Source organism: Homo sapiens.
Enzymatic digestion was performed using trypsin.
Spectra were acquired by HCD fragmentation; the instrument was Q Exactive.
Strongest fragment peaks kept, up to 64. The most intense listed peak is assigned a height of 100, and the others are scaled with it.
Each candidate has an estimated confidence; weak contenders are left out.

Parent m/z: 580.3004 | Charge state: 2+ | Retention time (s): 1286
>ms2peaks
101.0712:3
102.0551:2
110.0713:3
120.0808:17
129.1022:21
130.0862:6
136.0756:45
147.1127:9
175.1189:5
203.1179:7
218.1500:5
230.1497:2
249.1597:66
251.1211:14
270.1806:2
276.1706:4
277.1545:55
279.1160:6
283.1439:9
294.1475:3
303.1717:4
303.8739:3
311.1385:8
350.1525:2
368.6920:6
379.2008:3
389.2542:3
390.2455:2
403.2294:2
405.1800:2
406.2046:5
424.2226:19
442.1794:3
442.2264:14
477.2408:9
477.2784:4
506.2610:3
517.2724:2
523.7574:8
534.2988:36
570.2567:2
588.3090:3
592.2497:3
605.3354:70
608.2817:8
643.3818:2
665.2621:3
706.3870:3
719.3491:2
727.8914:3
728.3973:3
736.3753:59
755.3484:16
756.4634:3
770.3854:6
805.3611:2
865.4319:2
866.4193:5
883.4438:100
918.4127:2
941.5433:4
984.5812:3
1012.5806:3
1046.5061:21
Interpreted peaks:
ion	m/z
Imm-F	120.0808
y1-H2O	129.1022
y1-NH3	130.0862
Imm-Y	136.0756
y1	147.1127
a2	249.1597
internal FM-CO	251.1211
b2	277.1545
internal FM	279.1160
internal YF-CO	283.1439
y6++	303.1717
internal YF	311.1385
internal FMA	350.1525
y7++	368.6920
y3	390.2455
b3	424.2226
internal YFM	442.1794
y8++	442.2264
y4	477.2784
y5-NH3	517.2724
y9++	523.7574
y5	534.2988
y6-NH3	588.3090
y6	605.3354
y7-NH3	719.3491
y7	736.3753
y8-H2O	865.4319
y8-NH3	866.4193
y8	883.4438
y9	1046.5061
Peptide call: IYFMAGSSRK
Probability: 99%
Could also be: none found
Elemental formula: C52H82N14O14S
Calculated monoisotopic mass: 1158.5856 Da
Intensity explained: 82%
Bonds covered: 8 of 9
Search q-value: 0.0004
Protein match: Endoplasmin (HSP90B1, P14625)